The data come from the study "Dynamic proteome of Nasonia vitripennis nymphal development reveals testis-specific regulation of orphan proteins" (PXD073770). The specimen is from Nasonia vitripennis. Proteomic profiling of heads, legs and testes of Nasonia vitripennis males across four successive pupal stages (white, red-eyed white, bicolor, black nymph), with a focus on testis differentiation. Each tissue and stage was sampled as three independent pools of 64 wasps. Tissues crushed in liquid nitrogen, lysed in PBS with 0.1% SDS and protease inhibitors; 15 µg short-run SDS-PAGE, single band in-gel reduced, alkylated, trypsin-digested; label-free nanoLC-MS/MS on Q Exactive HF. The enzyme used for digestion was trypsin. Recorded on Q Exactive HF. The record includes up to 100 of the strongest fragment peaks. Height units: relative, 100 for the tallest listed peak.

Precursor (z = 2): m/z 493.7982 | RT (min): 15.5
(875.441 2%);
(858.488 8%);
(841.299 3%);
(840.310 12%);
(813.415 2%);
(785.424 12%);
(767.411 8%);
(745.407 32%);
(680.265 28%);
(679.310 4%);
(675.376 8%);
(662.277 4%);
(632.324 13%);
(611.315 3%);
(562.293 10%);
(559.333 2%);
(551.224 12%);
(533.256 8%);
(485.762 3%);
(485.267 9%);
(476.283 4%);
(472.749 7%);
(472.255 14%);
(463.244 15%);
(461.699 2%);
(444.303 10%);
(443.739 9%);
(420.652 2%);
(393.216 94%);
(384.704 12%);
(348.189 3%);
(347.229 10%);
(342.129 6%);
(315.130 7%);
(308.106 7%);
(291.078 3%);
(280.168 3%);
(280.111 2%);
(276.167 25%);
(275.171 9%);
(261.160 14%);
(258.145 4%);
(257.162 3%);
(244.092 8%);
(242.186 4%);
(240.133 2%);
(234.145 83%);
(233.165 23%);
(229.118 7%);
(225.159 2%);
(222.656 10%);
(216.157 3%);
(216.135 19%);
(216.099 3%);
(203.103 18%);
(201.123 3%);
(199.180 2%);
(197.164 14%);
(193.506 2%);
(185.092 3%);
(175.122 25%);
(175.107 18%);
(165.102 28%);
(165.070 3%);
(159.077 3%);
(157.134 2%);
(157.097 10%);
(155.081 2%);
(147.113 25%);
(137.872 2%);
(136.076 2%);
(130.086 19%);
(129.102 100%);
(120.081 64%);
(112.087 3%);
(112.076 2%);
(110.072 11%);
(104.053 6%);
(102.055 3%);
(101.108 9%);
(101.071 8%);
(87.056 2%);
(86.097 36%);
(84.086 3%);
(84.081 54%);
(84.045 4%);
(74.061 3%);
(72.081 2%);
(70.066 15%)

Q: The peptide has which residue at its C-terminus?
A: It is lysine (K).

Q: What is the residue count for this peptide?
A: Number of residues: 8.

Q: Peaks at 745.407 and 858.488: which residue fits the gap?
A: They sit 113.081 apart, and that matches leucine or isoleucine (L/I) (residue mass 113.084).

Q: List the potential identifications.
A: KIIVEEQK
Estimated probability: 0.99

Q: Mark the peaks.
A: 72.081 [V immonium], 84.045 [E-H2O immonium], 84.081 [K-NH3 immonium], 86.097 [L/I immonium], 101.071 [Q immonium], 101.108 [a1], 102.055 [E immonium], 129.102 [y1-H2O], 130.086 [y1-NH3], 147.113 [y1], 225.159 [b2-NH3], 242.186 [b2], 257.162 [y2-H2O], 258.145 [y2-NH3], 275.171 [y2], 533.256 [y4], 632.324 [y5], 745.407 [y6], 858.488 [y7]

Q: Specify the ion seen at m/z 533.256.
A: m/z: 533.256 | Ion: y4 | Description: the last 4 residues (EEQK), charge 1+

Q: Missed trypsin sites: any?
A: 1 skipped, after K1.

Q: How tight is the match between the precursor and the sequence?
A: Expected m/z 493.7977; deviation +1.1 ppm.

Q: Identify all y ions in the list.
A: y1, y2, y4, y5, y6 and y7.